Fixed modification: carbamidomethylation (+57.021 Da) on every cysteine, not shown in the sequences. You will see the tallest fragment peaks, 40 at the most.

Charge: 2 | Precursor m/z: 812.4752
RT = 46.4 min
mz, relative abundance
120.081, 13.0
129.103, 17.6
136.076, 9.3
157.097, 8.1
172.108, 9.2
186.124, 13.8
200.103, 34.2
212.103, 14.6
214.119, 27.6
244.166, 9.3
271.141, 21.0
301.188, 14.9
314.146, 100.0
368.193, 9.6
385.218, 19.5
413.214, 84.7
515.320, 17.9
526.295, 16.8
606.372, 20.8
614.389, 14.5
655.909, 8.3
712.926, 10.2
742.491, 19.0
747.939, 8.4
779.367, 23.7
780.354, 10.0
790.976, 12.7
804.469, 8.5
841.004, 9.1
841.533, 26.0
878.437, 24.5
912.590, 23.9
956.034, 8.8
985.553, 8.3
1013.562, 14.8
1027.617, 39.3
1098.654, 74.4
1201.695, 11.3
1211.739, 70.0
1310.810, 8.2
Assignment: [+43.0058]-GVNVLADAVKVTLGPK [probable]
Modifications: carbamylation on the N-terminus | Mass error: +0.2 ppm | Residues whose order the peaks leave open: G1-V2, A8-V9, T12-L13, P15-K16
Labelled peaks:
y1-H2O	129.10
a2	172.11
internal VN-CO	186.12
b2	200.10
internal VN	214.12
y2	244.17
y3	301.19
b3	314.15
a4	385.22
b4	413.21
y5	515.32
b5	526.30
y12++	606.37
y6	614.39
y13++	655.91
y14++	712.93
y7	742.49
y9	912.59
y10	1027.62
y11	1098.65
y12	1211.74
y13	1310.81

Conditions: Protease used: trypsin. Instrument used: Q Exactive. Fragmentation used: HCD.